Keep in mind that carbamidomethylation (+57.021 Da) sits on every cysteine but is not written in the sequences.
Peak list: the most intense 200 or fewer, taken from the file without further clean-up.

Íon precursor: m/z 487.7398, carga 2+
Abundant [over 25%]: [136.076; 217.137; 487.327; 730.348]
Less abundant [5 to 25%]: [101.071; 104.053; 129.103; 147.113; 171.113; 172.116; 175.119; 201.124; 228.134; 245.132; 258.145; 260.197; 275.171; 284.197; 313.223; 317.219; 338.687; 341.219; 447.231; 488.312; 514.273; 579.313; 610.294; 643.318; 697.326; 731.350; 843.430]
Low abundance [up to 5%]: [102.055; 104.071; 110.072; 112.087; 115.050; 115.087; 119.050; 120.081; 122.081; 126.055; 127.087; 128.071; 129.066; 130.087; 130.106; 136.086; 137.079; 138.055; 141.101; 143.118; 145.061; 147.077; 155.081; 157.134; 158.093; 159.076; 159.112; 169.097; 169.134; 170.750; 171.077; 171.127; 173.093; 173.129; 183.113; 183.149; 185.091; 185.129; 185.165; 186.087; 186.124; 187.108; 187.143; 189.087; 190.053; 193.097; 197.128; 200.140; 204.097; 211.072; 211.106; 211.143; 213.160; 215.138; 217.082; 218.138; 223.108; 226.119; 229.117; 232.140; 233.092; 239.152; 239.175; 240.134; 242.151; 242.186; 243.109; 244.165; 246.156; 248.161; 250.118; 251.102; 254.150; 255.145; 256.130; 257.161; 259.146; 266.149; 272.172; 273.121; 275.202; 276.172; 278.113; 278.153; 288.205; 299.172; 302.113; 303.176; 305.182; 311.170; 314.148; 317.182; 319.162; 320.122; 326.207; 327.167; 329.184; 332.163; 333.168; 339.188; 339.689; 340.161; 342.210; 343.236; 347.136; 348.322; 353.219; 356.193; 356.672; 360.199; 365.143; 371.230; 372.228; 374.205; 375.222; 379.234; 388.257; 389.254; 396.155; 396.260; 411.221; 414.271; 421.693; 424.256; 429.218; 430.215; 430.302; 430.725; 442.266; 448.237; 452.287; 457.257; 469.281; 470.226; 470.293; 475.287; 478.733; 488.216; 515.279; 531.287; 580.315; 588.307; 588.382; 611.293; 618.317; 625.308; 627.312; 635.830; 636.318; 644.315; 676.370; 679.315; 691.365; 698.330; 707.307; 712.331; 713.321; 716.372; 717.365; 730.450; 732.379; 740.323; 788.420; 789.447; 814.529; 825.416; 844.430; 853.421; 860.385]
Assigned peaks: y1 +R 175.119, y2 +P 272.172, y4 +GQ 457.257, y5 +G 514.273, y6 +E 643.318, y7 +S 730.348, y8 +L 843.430, b2 +ML 245.132, b3 +S 332.163, y1-NH3 158.093, y2-NH3 255.145, y6-H2O 625.308, y7-H2O 712.331, y7-NH3 713.321, y7-H2O^2 356.672, y8-H2O 825.416, a2 217.137, prec-H2O^2 478.733, internal GGQ 243.109, internal GGQP 340.161, Imm-Q 101.071, Imm-E 102.055, Imm-M 104.053, Imm-R-NH3 112.087, a2 M+1 218.138, b3 M+1 333.168, y5 M+1 515.279, y7 M+1 731.350, y8 M+1 844.430
Peptide call: MLSEGGQPR
Confidence: 99%
Modified residues: none | Formula: C39H67N13O14S | Monoisotopic mass: 973.4651 Da | Error: -0.1 ppm | Intensity explained: 26% | Bond coverage: 7 of 8 | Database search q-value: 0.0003
Apparently also in the isolation window: GGYSYSGQR (2+, m/z 487.72): b2 115.050, b3 278.113, y2 303.176, y3 360.199, b4 365.143, y4 447.231, y5 610.294, y6 697.326, y7 860.385

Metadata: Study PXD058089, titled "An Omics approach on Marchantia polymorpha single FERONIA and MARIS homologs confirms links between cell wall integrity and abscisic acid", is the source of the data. Sample origin: Marchantia polymorpha. Conditions of this sample: run type: fraction series; material: thallus with rhizoids; pooled conditions: Tak-1, Tak-2, Mpfer-1, Mpmri-1; extract: strong cation exchange fractionation; fraction: SCX fraction 6. Digestion of the proteins employed trypsin. Fragmentation by HCD; spectra measured on Q Exactive Plus.